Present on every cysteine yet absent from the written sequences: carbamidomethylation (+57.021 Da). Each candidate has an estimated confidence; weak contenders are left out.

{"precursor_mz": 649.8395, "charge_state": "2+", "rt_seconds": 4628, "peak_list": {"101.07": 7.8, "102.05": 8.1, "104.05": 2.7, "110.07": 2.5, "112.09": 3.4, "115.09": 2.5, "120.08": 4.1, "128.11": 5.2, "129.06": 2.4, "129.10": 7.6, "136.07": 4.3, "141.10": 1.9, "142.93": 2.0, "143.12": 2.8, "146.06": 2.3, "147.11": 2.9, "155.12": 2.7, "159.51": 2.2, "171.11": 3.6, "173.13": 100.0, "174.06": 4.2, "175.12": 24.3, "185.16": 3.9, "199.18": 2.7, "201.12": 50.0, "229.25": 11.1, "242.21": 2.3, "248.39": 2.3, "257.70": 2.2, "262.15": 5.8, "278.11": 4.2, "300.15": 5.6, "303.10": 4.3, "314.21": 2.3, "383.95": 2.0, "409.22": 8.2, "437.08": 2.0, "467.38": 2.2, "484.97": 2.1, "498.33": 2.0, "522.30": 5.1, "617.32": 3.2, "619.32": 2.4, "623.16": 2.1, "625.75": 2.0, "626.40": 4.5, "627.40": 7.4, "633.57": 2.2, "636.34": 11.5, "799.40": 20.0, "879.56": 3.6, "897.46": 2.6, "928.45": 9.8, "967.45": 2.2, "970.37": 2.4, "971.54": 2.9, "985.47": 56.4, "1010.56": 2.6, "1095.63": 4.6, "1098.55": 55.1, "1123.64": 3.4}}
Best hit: TVLGEYNLFSR
Posterior probability: 99%
Competing matches: n/a
Modified residues: none | Formula: C59H91N15O18 | Backbone bonds with an ion: 9 of 10 | Observed mass: 1297.664 Da | Order not shown by the fragments: T1-V2
Matched peaks: a2+ = 173.13 | y8+ = 985.47 | y9+ = 1098.55 | b2+ = 201.12 | y1+ = 175.12 | y6+ = 799.40 | y5+ = 636.34 | y7+ = 928.45 | y3+ = 409.22 | immonium E = 102.05 | y2+ = 262.15 | int LGE = 300.15 | y4+ = 522.30 | immonium Y = 136.07 | int YN = 278.11 | immonium F = 120.08 | int LG = 171.11 | immonium R-NH3 = 112.09 | int LG-CO = 143.12 | y5-NH3+ = 619.32 | b3+ = 314.21 | y8-H2O+ = 967.45

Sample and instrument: The origin of the sample is Homo sapiens. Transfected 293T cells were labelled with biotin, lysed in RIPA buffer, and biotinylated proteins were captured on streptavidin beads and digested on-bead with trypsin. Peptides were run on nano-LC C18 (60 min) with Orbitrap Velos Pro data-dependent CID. Experimental condition: strain: HEK293T; material: cells, streptavidin pull-down of biotinylated proteins; treatment: biotin; dose: 500 µM biotin; time: 0.5 h biotin labelling; medium: DMEM with 10% fetal bovine serum. The proteins underwent trypsin digestion. The mass spectrometer used was LTQ Orbitrap Velos, with HCD as the fragmentation method.